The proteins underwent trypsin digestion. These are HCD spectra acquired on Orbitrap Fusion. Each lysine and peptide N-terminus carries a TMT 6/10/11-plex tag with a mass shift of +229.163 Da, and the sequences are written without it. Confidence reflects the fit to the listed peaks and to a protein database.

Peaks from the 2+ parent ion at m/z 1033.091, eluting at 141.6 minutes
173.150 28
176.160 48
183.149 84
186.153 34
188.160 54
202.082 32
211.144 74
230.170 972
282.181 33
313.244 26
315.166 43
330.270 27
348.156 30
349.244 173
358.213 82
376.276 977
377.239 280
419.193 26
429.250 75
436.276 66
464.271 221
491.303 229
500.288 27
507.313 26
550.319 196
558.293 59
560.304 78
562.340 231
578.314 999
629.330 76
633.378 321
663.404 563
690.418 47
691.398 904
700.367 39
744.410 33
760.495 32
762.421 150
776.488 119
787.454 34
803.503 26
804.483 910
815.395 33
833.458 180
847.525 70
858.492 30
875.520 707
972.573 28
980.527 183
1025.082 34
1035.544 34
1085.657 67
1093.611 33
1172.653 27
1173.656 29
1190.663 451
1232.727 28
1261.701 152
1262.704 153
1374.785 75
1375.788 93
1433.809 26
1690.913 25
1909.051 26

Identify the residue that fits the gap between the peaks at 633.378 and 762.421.
The separation is 129.043, consistent with glutamate (E) at residue mass 129.043.

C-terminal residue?
Lysine (K)

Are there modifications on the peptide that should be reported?
Modifications to report: none.

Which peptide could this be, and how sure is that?
FSNILAPIFAEAADK
How sure: firm, 99%

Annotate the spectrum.
376.28 = y1, 491.30 = y2, 562.34 = y3, 633.38 = y4, 762.42 = y5, 833.46 = y6, 980.53 = y7, 1093.61 = y8, 1190.66 = y9, 1261.70 = y10, 1374.79 = y11, 377.24 = b1, 464.27 = b2, 578.31 = b3, 691.40 = b4, 804.48 = b5, 875.52 = b6, 972.57 = b7, 1085.66 = b8, 1232.73 = b9, 744.41 = y5-H2O, 1172.65 = y9-H2O, 560.30 = b3-H2O, 787.45 = b5-NH3, 858.49 = b6-NH3, 349.24 = a1, 436.28 = a2, 550.32 = a3, 663.40 = a4, 776.49 = a5, 847.53 = a6, 183.15 = int(PI-CO), 202.08 = int(SN), 211.14 = int(PI), 282.18 = int(LAP), 315.17 = int(SNI), 348.16 = int(FAE), 358.21 = int(PIF), 419.19 = int(FAEA), 429.25 = int(APIF), 558.29 = int(PIFAE), 629.33 = int(PIFAEA), 230.17 = whole tag, 1173.66 = y9-H2O isotope, 1262.70 = y10 isotope, 1375.79 = y11 isotope

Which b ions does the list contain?
b1, b2, b3, b4, b5, b6, b7, b8 and b9.

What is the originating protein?
Endoplasmic reticulum protein 44, isoform A (ERp44, Q95TL8), residues 64 to 78.

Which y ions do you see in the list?
y1, y2, y3, y4, y5, y6, y7, y8, y9, y10 and y11.

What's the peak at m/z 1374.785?
The peak at m/z 1374.785 comes from y11, that is, the last 11 residues (LAPIFAEAADK), charge 1+.